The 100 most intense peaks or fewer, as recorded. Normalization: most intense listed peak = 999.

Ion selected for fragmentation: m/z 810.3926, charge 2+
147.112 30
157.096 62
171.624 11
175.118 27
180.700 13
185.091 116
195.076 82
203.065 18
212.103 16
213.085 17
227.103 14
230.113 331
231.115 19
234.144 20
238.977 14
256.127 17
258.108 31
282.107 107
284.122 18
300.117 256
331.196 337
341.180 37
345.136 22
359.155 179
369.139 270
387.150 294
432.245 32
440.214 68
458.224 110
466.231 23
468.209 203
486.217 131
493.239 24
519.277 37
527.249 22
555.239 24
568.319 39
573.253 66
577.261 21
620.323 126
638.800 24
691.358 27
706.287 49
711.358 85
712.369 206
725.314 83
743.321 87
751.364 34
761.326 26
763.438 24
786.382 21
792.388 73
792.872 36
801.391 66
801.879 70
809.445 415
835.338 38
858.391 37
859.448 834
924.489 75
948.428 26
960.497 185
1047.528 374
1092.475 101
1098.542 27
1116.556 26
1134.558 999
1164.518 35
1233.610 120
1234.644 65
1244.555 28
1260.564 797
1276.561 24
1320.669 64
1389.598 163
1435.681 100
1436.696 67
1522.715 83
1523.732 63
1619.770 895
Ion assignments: 147.112 (y1 +K), 234.144 (y2 +S), 331.196 (y3 +P), 432.245 (y4 +T), 519.277 (y5 +S), 620.323 (y6 +T), 691.358 (y7 +A), 859.448 (y9 +PA), 960.497 (y10 +T), 1047.528 (y11 +S), 1134.558 (y12 +S), 1320.669 (y14 +SV), 1435.681 (y15 +D), 1522.715 (y16 +S), 185.091 (b2 +PS), 300.117 (b3 +D), 387.150 (b4 +S), 486.217 (b5 +V), 573.253 (b6 +S), 761.326 (b8 +ST), 1116.556 (y12-H2O), 282.107 (b3-H2O), 369.139 (b4-H2O), 468.209 (b5-H2O), 555.239 (b6-H2O), 743.321 (b8-H2O), 157.096 (a2), 359.155 (a4), 458.224 (a5), 801.391 (precursor-H2O^2), 801.879 (precursor-NH3^2), 1619.770 (precursor), 203.065 (int. SD), 341.180 (int. TPAA), 1436.696 (y15 M+1)
First choice: PSDSVSSTPAATSTPSK (confident, 99%)
Modifications: none
Formula: C66H110N18O29
Monoisotopic mass: 1618.7686 Da
Error: +1.3 ppm
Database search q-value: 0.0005
Taxon: Homo sapiens
Measured neutral mass: 1618.771 Da
Stretches of unproven order: P9-A10

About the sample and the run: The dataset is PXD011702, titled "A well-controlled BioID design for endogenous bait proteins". The biological source of the sample is Homo sapiens. Sample conditions: strain: HCT116; material: cells; treatment: doxorubicin and biotin; dose: doxorubicin 1 µM; biotin 50 µM; time: 24 h; medium: McCoy's 5A with dialyzed FBS; extract: streptavidin enrichment of biotinylated proteins. The sample was digested using trypsin. The instrument in this experiment was Q Exactive. Fragments with a clear isotope pattern were recalculated as singly charged ions.